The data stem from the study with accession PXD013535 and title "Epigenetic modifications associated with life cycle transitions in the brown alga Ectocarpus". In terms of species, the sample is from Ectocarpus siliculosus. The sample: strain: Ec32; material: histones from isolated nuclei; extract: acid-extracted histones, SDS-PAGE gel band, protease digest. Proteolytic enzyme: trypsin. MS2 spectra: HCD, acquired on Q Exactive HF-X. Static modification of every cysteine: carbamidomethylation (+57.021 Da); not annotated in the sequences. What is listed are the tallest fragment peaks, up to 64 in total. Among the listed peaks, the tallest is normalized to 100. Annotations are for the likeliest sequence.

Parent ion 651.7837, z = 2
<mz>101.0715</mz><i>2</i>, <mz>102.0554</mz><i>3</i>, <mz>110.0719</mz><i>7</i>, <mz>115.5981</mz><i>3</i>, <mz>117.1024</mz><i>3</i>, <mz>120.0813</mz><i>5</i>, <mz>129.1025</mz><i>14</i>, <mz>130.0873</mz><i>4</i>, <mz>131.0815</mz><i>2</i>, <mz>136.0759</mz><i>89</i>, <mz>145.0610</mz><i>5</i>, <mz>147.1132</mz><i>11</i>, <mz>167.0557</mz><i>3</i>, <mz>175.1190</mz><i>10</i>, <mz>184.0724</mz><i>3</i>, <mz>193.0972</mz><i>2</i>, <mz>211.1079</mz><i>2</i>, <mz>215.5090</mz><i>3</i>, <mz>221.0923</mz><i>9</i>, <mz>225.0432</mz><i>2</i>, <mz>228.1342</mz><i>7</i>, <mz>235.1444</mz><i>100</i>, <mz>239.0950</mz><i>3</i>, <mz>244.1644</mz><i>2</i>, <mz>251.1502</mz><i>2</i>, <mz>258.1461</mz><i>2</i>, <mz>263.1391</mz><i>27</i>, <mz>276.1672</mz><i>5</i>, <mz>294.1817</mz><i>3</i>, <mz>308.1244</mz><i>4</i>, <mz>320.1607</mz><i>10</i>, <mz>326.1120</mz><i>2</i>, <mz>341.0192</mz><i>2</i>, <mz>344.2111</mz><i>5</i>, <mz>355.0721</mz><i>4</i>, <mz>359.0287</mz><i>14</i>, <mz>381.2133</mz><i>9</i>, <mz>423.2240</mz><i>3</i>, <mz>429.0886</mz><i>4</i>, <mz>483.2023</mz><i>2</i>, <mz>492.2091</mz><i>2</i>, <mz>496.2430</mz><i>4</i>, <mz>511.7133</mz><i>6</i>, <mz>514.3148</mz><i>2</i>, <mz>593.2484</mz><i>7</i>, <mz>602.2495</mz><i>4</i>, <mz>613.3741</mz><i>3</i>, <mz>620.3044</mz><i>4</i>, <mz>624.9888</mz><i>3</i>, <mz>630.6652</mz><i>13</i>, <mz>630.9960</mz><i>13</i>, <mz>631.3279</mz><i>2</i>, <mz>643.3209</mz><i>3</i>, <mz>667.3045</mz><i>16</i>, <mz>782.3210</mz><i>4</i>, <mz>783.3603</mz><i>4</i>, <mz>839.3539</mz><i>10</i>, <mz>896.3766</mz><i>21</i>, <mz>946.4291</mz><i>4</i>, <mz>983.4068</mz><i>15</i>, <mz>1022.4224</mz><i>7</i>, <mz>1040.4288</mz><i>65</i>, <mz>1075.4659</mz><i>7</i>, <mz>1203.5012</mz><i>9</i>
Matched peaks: 147.1132 (y1 +K) | 294.1817 (y2 +F) | 381.2133 (y3 +S) | 496.2430 (y4 +D) | 667.3045 (y6 +GN) | 839.3539 (y8 +GD) | 896.3766 (y9 +G) | 983.4068 (y10 +S) | 492.2091 (y10++) | 1040.4288 (y11 +G) | 1203.5012 (y12 +Y) | 602.2495 (y12++) | 263.1391 (b2 +VY) | 320.1607 (b3 +G) | 129.1025 (y1-H2O) | 130.0873 (y1-NH3) | 483.2023 (y10-H2O++) | 1022.4224 (y11-H2O) | 511.7133 (y11-H2O++) | 235.1444 (a2) | 145.0610 (int(GS)) | 193.0972 (int(YG-CO)) | 221.0923 (int(YG)) | 308.1244 (int(YGS)) | 120.0813 (immonium F) | 136.0759 (immonium Y)
Top candidate: VYGSGGDGNDSFK
Estimated confidence: 99%
Calculated mass: 1301.5524 Da; Mass error: +0.3 ppm; Matched intensity: 73%; Organism: Ectocarpus siliculosus; Residues the ladder does not order: G6-D7, G8-N9
Probably mixed in: VQEYYTQDTR (2+, m/z 651.80): 175.1190 (y1) | 228.1342 (b2) | 276.1672 (y2) | 620.3044 (y5) | 783.3603 (y6) | 946.4291 (y7) | 1075.4659 (y8)